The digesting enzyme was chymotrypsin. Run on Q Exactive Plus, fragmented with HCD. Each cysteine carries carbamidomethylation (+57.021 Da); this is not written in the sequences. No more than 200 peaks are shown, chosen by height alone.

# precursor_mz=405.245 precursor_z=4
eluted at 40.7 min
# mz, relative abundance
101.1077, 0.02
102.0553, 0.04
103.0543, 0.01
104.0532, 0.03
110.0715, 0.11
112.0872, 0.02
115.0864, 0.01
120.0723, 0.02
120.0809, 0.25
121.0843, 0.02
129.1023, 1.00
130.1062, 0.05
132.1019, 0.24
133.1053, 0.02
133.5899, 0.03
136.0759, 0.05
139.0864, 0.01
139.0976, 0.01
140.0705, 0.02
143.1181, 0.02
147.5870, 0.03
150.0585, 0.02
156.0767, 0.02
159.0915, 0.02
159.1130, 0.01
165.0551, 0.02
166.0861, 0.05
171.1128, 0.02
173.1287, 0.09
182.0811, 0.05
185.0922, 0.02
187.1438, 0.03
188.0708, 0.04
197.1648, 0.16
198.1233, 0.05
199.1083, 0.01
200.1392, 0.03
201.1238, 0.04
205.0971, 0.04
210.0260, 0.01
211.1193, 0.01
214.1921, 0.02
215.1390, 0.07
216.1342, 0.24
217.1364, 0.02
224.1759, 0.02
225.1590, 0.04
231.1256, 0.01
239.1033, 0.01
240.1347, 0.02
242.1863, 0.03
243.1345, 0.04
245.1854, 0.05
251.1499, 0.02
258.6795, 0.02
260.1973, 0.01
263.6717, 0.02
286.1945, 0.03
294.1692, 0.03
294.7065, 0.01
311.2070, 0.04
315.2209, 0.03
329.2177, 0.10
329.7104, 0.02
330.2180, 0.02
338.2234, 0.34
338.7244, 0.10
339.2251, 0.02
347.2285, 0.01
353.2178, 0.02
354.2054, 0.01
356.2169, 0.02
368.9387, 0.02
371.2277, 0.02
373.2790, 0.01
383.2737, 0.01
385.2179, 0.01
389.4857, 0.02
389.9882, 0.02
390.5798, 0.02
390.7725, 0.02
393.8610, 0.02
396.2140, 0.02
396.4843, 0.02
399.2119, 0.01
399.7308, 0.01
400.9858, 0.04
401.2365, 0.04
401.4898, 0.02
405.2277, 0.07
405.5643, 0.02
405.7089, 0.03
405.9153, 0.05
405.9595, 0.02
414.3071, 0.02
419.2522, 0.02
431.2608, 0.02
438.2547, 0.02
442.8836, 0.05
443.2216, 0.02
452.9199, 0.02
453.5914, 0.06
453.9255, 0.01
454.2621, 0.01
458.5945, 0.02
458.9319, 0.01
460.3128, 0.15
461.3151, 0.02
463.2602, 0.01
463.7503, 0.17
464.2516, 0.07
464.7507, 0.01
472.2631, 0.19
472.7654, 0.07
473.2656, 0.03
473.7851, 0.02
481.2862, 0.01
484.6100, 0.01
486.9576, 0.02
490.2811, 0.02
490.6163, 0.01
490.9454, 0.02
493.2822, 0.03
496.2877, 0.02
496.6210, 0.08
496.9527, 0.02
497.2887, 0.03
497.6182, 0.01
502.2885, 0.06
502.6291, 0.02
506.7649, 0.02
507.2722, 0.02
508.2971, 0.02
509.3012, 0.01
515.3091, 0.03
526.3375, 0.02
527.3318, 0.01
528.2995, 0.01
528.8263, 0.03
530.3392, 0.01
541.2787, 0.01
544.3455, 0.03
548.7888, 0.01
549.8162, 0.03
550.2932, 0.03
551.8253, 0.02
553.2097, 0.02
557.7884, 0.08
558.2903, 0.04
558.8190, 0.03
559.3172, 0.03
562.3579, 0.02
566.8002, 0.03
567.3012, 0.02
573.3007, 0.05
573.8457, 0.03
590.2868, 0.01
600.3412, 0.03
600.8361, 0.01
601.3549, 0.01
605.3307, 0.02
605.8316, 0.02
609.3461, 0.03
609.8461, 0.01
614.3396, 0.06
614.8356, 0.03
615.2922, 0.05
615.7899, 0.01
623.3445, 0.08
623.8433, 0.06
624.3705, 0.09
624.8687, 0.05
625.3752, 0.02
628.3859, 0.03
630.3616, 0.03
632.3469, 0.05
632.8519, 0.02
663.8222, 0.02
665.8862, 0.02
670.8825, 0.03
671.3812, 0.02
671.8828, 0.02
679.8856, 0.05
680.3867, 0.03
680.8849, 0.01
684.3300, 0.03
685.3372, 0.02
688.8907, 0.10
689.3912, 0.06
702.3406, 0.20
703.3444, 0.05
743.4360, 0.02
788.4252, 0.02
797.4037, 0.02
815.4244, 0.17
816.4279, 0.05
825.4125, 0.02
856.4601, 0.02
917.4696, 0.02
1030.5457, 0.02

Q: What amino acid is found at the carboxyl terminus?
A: L/I, leucine or isoleucine.

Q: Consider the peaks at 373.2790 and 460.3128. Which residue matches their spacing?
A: The distance between the peaks is 87.0338, which fits the residue mass of serine (S), 87.0320.

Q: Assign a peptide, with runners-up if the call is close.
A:
* KIETSLRDSKSKLL	0.99

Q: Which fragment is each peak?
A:
101.1077 → a1
102.0553 → imm(E)
112.0872 → imm(R-NH3)
132.1019 → y1
133.1053 → y1 M+1
187.1438 → y3++
214.1921 → a2
224.1759 → b2-H2O
225.1590 → b2-NH3
242.1863 → b2
245.1854 → y2
286.1945 → y5-NH3++
294.7065 → y5++
329.2177 → y6-H2O++
329.7104 → y6-NH3++
338.2234 → y6++
338.7244 → y6++ M+1
339.2251 → y6++ M+2
353.2178 → b3-H2O
354.2054 → b3-NH3
371.2277 → b3
373.2790 → y3
385.2179 → internal LRD
400.9858 → p-NH3++++
401.2365 → p-NH3++++ M+1
401.4898 → p-NH3++++ M+2
431.2608 → internal SKSK
454.2621 → b4-H2O
458.5945 → b12+++
458.9319 → b12+++ M+1
460.3128 → y4
461.3151 → y4 M+1
463.2602 → b8-H2O++
463.7503 → b8-NH3++
464.2516 → b8-NH3++ M+1
464.7507 → b8-NH3++ M+2
472.2631 → b8++
472.7654 → b8++ M+1
473.2656 → b8++ M+2
473.7851 → y8++
496.2877 → b13+++
497.2887 → y13+++
497.6182 → y13+++ M+1
573.8457 → y10++
614.3396 → b11-H2O++
614.8356 → b11-H2O++ M+1
623.3445 → b11++
623.8433 → b11++ M+1
624.3705 → y11++
624.8687 → y11++ M+1
625.3752 → y11++ M+2
679.8856 → y12-H2O++
680.3867 → y12-H2O++ M+1
680.8849 → y12-H2O++ M+2
688.8907 → y12++
689.3912 → y12++ M+1
1030.5457 → b9